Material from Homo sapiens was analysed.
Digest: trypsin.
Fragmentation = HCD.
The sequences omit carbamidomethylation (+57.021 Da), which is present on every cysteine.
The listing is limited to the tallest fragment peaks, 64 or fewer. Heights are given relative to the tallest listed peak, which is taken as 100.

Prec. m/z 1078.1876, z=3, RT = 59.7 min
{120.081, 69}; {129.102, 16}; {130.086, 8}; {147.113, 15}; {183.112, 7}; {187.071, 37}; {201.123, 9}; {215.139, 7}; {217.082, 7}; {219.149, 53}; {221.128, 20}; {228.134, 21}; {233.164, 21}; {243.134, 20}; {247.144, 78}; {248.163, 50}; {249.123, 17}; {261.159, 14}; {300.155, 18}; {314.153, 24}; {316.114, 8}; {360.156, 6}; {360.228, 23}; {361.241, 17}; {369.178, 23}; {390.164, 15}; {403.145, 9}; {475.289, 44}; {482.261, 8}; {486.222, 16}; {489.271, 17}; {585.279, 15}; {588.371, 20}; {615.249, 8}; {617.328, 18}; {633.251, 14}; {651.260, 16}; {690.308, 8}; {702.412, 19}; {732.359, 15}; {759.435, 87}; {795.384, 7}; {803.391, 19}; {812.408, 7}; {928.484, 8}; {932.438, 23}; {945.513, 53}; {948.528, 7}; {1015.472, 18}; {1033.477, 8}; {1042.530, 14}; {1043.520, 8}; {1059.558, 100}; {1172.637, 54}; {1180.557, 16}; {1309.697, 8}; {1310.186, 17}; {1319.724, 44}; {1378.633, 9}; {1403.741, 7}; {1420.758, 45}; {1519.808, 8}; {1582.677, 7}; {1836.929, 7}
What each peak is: 147.113 y(1) +K, 248.163 y(2) +T, 361.241 y(3) +I, 475.289 y(4) +N, 588.371 y(5) +L, 702.412 y(6) +N, 759.435 y(7) +G, 945.513 y(8) +W, 1059.558 y(9) +N, 1172.637 y(10) +I, 1319.724 y(11) +F, 1420.758 y(12) +T, 1519.808 y(13) +V, 1836.929 y(16) +GEM, 247.144 b(2) +VF, 360.228 b(3) +I, 489.271 b(4) +E, 617.328 b(6) +GA, 732.359 b(7) +D, 803.391 b(8) +A, 932.438 b(9) +E, 1033.477 b(10) +T, 1180.557 b(11) +F, 1582.677 b(15), 129.102 y(1)-18, 130.086 y(1)-17, 928.484 y(8)-17, 1042.530 y(9)-17, 1403.741 y(12)-17, 1015.472 b(10)-18, 1378.633 b(13)-18, 219.149 a(2), 183.112 int VT-18, 187.071 int EG, 201.123 int VT, 215.139 int IT, 217.082 int SE, 221.128 int TF-28, 228.134 int IN, 233.164 int FI-28, 243.134 int IE, 249.123 int TF, 261.159 int FI, 300.155 int IEG, 316.114 int DAE, 360.156 int EMV, 403.145 int SEGE, 120.081 Imm-F
Leading candidate: VFIEGADAETFSEGEMVTFINWGNLNITK
Assignment confidence: very strong
Chemical formula: C146H218N34O47S; Protein match: Bifunctional glutamate/proline--tRNA ligase (EPRS1, P07814); Residues: 550-578; Protein's organism: Homo sapiens; Observed mass: 3231.541 Da; Order not fixed by the main ion series: V1-F2, G5-A6, S12-E13, G14-E15